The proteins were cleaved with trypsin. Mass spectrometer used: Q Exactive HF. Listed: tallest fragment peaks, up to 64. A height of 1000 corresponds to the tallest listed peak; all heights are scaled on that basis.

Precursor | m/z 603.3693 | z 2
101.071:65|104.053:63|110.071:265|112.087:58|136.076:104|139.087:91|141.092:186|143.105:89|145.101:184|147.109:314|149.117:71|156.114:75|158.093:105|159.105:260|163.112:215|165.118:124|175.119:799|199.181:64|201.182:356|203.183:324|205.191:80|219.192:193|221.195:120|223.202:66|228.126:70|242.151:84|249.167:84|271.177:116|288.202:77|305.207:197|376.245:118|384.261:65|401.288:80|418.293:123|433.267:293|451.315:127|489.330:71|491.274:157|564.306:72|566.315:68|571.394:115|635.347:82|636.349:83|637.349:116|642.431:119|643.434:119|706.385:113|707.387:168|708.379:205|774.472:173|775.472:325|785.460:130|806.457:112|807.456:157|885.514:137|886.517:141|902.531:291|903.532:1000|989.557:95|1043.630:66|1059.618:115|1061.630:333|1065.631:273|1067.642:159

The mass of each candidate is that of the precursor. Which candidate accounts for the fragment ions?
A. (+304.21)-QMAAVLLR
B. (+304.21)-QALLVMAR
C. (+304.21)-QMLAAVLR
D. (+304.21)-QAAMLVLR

Candidate A.

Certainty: 0.99
Identified fragments:
101.07 Q immonium
104.05 M immonium
112.09 R-NH3 immonium
158.09 y1-NH3+
175.12 y1+
271.18 y2-NH3+
288.20 y2+
384.26 y3-NH3+
401.29 y3+
433.27 b1+
564.31 b2+
571.39 y5+
635.35 b3+
642.43 y6+
706.39 b4+